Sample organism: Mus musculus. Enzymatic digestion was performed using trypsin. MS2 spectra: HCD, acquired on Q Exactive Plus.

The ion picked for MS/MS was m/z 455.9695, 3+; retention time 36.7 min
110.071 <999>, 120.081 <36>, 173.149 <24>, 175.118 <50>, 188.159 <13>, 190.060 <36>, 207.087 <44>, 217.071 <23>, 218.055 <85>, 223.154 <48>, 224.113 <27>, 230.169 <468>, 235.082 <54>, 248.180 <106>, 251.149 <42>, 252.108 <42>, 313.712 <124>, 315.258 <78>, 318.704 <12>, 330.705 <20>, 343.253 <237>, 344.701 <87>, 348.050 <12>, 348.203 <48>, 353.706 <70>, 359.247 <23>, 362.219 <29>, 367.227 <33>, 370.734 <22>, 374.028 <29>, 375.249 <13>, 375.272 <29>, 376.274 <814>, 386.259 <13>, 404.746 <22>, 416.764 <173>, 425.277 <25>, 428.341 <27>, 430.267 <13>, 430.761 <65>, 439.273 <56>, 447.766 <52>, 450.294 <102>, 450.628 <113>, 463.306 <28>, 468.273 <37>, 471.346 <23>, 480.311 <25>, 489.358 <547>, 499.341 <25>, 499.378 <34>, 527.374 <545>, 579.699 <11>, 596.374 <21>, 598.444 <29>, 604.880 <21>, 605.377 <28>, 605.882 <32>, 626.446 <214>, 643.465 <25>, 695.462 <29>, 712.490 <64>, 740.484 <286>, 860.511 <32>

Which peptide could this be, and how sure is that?
(+229.16)-LLAVNHLK(+229.16)
Certainty: 0.98
Close rivals: nothing close

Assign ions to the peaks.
{"110.071": "Imm-H", "223.154": "HL-CO internal", "224.113": "NH-CO internal", "230.169": "whole tag", "251.149": "HL internal", "252.108": "NH internal", "313.712": "y3^2+", "315.258": "a1", "343.253": "b1", "359.247": "y1-NH3", "362.219": "y4-NH3^2+", "370.734": "y4^2+", "376.274": "y1", "428.341": "a2", "430.267": "b6-H2O^2+", "430.761": "b6-NH3^2+", "439.273": "b6^2+", "450.294": "precursor-NH3^3+", "450.628": "precursor-NH3^3+ 13C", "471.346": "y2-H2O", "489.358": "y2", "499.378": "a3", "527.374": "b3", "598.444": "a4", "626.446": "b4", "712.490": "a5", "740.484": "b5", "860.511": "b6-NH3"}

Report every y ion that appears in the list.
y1, y2, y3 and y4.

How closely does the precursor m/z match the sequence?
The calculated m/z comes out at 455.9709, for an error of -3.1 ppm.

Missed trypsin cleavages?
Zero missed sites.